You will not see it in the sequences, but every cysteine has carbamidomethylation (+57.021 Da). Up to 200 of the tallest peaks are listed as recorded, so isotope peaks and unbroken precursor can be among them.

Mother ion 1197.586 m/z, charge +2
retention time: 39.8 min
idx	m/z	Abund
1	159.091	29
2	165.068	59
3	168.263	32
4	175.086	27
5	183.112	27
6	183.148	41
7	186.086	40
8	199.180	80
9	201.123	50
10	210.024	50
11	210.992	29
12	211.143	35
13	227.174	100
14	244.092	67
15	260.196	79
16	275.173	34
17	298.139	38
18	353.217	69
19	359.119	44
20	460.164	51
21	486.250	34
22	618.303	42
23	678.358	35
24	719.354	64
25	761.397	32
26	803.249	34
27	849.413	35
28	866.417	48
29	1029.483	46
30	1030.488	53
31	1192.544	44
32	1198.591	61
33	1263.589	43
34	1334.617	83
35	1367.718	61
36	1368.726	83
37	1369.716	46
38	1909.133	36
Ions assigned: 260.196 [y2 +IK]; 618.303 [y5 +DQD]; 719.354 [y6 +T]; 866.417 [y7 +F]; 1029.483 [y8 +Y]; 1192.544 [y9 +Y]; 1263.589 [y10 +A]; 1334.617 [y11 +A]; 227.174 [b2 +LL]; 486.250 [y4-NH3]; 199.180 [a2]; 359.119 [int. DQD]; 460.164 [int. TDQD]; 1030.488 [y8 isotope]
Possible sequences:
1) LLLDSKENFAAYYFTDQDIK - 0.90
Theoretical neutral mass: 2393.1791 Da
Backbone bonds with an ion: 9 of 19
From protein: Uncharacterized protein (Fjoh_4154, A5FCA6)
Precursor neutral mass: 2393.157 Da
Stretches of unproven order: L3-F9, D16-D18, I19-K20

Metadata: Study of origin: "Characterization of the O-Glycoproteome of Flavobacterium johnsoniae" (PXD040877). The biological material was derived from Flavobacterium johnsoniae UW101. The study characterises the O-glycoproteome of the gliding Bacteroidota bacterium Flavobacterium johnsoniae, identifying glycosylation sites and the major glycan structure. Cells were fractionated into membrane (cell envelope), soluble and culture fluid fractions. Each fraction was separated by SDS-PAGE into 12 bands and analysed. Conditions of this sample: strain: UW101; material: soluble fraction; extract: SDS-PAGE gel bands, trypsin digest. Enzyme used for proteolysis: trypsin. Note that the instrument was Orbitrap Fusion Lumos.